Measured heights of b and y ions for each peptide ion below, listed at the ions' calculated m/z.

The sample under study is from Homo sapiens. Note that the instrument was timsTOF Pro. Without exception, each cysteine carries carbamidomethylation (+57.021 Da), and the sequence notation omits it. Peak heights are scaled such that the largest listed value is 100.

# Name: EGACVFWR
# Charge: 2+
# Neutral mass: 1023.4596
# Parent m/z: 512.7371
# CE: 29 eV
MZ|Rel. Int.|assignment
361.198|13|y2
508.267|100|y3
517.208|6|b5
607.335|86|y4
664.276|6|b6
767.366|33|y5
838.403|12|y6
895.424|8|y7

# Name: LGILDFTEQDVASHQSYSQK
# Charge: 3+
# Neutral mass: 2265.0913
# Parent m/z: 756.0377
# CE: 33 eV
MZ|Rel. Int.|assignment
275.171|40|y2
284.197|100|b3
512.308|65|b5
612.299|28|y5
659.376|66|b6
689.323|38|y12^2
740.357|59|y6
804.368|58|y14^2
877.903|73|y15^2
935.416|47|y16^2
964.448|71|y8
991.958|61|y17^2
1017.525|50|b9
1035.485|38|y9
1048.500|50|y18^2
1077.011|66|y19^2
1134.554|42|y10
1249.581|59|y11
1506.682|86|y13

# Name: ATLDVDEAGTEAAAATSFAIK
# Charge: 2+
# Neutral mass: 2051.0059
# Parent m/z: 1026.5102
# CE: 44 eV
MZ|Rel. Int.|assignment
401.203|73|b4
478.302|48|y4
500.271|79|b5
565.334|65|y5
615.298|37|b6
666.382|47|y6
737.419|35|y7
744.341|28|b7
808.456|45|y8
815.378|60|b8
872.400|48|b9
879.493|45|y9
950.531|74|y10
973.447|100|b10
1079.573|51|y11
1102.490|57|b11
1180.621|62|y12
1237.642|40|y13
1308.679|15|y14
1437.722|35|y15
1552.749|23|y16

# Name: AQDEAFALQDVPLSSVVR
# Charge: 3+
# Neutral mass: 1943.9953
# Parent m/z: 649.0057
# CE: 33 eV
MZ|Rel. Int.|assignment
379.232|63|y7^2
444.173|32|b4
460.288|45|y4
515.210|29|b5
547.320|41|y5
660.404|51|y6
662.278|31|b6
733.315|34|b7
751.422|20|y14^2
757.457|100|y7
846.399|37|b8
856.525|22|y8
937.486|32|y17^2
971.552|49|y9
974.458|35|b9
1089.485|31|b10
1099.611|33|y10

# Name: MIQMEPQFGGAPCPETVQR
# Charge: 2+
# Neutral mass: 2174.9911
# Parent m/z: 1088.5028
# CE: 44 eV
MZ|Rel. Int.|assignment
373.190|70|b3
504.231|47|b4
633.273|72|b5
729.389|96|y6
858.385|45|b7
986.472|100|y8
1005.453|22|b8
1057.510|42|y9
1062.475|52|b9
1114.531|6|y10
1119.496|36|b10
1171.552|28|y11
1190.533|55|b11
1543.732|67|y14

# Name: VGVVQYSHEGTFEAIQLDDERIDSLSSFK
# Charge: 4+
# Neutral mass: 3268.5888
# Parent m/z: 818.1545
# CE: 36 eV
MZ|Rel. Int.|assignment
256.166|71|b3
381.213|60|y3
591.312|78|y10^2
648.825|40|y11^2
752.857|94|b14^2
762.881|71|y13^2
826.910|80|y14^2
883.452|73|y15^2
918.971|70|y16^2
929.970|62|b17^2
983.492|100|y17^2
1136.061|66|y20^2
1394.159|55|y24^2

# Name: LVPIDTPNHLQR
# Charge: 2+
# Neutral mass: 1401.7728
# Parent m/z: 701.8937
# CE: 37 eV
MZ|Rel. Int.|assignment
416.262|34|y3
764.416|100|y6
865.464|50|y7
980.491|66|y8
1093.575|69|y9
1190.628|29|y10

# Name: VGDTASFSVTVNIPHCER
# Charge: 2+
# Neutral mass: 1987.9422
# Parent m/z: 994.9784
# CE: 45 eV
MZ|Rel. Int.|assignment
444.209|79|b5
531.241|83|b6
698.304|58|y5
765.341|82|b8
925.431|47|y7
1024.499|100|y8
1125.547|37|y9
1178.569|42|b12
1224.615|9|y10
1311.647|37|y11

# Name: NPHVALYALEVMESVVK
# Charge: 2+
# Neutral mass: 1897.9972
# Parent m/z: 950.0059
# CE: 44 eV
MZ|Rel. Int.|assignment
345.250|55|y3
349.162|70|b3
432.282|76|y4
448.230|29|b4
519.267|93|b5
561.324|57|y5
632.352|74|b6
692.365|46|y6
791.433|27|y7
866.452|40|b8
979.536|20|b9
1033.560|100|y9
1104.597|39|y10
1108.579|58|b10
1207.647|28|b11
1267.660|47|y11
1380.744|40|y12
1451.781|44|y13

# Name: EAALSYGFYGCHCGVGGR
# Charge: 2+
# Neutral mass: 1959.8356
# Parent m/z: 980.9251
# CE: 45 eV
MZ|Rel. Int.|assignment
232.140|43|y2
289.162|43|y3
385.208|74|b4
445.252|70|y5
472.240|50|b5
605.282|100|y6
635.304|43|b6
692.325|59|b7
742.341|99|y7
839.393|65|b8
959.393|97|y9
1122.457|46|y10
1269.525|21|y11
1326.547|77|y12
1489.610|42|y13
1689.726|22|y15

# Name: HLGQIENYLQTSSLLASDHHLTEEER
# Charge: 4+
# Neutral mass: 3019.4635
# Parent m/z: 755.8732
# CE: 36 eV
MZ|Rel. Int.|assignment
308.172|30|b3
339.682|48|b6^2
396.704|97|b7^2
433.204|55|y3
436.230|48|b4
478.235|26|b8^2
525.752|32|y8^2
534.777|59|b9^2
549.314|59|b5
562.247|29|y4
583.265|41|y9^2
598.807|61|b10^2
626.781|68|y10^2
662.300|70|y11^2
663.294|41|y5
678.357|29|b6
718.842|40|y12^2
775.384|50|y13^2
776.378|81|y6
792.400|90|b7
818.900|42|y14^2
862.416|40|y15^2
912.940|63|y16^2
913.437|100|y7
955.463|18|b8
976.969|79|y17^2
1033.511|32|y18^2
1050.496|16|y8
1068.547|51|b9
1165.523|19|y9
1172.064|35|y20^2
1196.606|24|b10
1252.555|54|y10
1323.592|39|y11
1384.686|35|b12
1436.676|13|y12

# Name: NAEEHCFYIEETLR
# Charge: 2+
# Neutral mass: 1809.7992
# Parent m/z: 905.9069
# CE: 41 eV
MZ|Rel. Int.|assignment
288.203|63|y2
389.251|70|y3
518.293|86|y4
581.231|100|b5
647.336|82|y5
741.262|69|b6
888.331|27|b7
923.483|49|y7
1051.394|36|b8
1070.552|23|y8
1230.582|32|y9

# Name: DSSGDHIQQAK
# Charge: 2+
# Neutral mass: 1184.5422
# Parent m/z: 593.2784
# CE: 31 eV
MZ|Rel. Int.|assignment
587.351|28|y5
599.206|58|b6
712.290|97|b7
724.410|33|y6
839.437|94|y7
840.348|75|b8
896.458|42|y8
968.407|18|b9
983.490|100|y9

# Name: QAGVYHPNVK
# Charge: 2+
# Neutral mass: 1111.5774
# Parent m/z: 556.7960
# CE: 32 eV
MZ|Rel. Int.|assignment
360.224|33|y3
457.277|33|y4
594.336|24|y5
757.399|100|y6
913.489|32|y8
984.526|26|y9